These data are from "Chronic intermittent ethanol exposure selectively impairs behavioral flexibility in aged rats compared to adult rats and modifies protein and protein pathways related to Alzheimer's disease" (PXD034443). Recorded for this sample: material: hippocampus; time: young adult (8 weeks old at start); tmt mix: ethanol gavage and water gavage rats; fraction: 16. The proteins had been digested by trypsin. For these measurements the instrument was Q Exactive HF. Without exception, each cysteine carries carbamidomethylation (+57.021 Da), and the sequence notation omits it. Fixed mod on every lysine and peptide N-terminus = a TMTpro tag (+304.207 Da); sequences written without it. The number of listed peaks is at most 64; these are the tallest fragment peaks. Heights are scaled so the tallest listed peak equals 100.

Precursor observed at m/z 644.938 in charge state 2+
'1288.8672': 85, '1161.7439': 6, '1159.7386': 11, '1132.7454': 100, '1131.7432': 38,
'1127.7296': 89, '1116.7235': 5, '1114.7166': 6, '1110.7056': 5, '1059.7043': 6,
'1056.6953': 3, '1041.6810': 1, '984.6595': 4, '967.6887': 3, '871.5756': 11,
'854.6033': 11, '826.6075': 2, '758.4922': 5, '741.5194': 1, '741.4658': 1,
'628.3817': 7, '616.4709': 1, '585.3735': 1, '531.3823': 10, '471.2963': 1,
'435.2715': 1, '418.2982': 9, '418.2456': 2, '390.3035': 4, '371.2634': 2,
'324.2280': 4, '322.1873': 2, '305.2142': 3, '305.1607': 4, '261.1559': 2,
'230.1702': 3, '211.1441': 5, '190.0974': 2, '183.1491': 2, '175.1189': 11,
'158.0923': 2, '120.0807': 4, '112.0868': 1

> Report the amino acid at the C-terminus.
Arginine, R.

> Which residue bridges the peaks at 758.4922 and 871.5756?
Observed 113.0834, residue mass 113.0841, matched to leucine or isoleucine (L/I).

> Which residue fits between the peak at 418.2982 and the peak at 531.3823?
Taking the difference yields 113.0841, in agreement with leucine or isoleucine (L/I), residue mass 113.0841.

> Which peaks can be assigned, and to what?
112.09 imm R-17 | 120.08 imm F | 158.09 y1-17 | 175.12 y1 | 305.16 y2-17 | 305.21 cleaved tag | 322.19 y2 | 390.30 a1 | 418.25 y3-17 | 418.30 b1 | 435.27 y3 | 531.38 b2 | 616.47 a3 | 628.38 y5-17 | 741.47 y6-17 | 741.52 b4 | 758.49 y6 | 826.61 a5 | 854.60 b5 | 871.58 y7 | 967.69 b6 | 1288.87 precursor

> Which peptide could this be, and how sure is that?
LLLPLIFR, probability 99%

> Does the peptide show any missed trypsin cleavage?
Missed sites: 0.

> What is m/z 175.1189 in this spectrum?
The signal at m/z 175.1189 is annotated y1: the last residue (R), charge 1+.